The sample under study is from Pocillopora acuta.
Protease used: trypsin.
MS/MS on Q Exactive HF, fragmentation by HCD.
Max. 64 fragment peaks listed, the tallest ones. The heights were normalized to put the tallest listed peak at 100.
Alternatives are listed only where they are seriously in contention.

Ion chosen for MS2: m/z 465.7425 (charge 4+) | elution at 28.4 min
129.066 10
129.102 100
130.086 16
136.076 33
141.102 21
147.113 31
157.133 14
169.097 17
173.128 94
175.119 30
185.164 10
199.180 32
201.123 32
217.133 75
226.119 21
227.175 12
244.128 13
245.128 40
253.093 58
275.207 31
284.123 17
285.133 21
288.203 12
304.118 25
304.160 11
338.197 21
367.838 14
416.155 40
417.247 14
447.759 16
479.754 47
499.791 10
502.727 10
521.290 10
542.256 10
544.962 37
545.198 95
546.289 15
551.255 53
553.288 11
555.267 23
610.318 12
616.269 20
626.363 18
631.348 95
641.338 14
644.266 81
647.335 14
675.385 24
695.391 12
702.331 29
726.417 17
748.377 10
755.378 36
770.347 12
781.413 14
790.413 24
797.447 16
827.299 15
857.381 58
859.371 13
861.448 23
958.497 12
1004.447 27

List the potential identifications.
SIFHGVNFPADGPVM[Oxidation]KK (prob. 99%)

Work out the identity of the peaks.
129.10 y1-H2O, 173.13 a2, 479.75 y9(2+), 755.38 b7, 201.12 b2, 275.21 y2, 147.11 y1, 675.39 y6, 790.41 y7, 861.45 y8, 338.20 y6(2+), 726.42 y7-CH4SO, 284.12 int PAD, 130.09 y1-NH3, 797.45 y8-CH4SO, 641.34 b6, 958.50 y9, 553.29 y10(2+), 748.38 y14-NH3(2+), 521.29 y10-CH4SO(2+)

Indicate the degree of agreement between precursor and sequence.
Theoretical m/z 465.7423; mass error +0.5 ppm.

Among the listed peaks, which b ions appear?
b2, b6 and b7.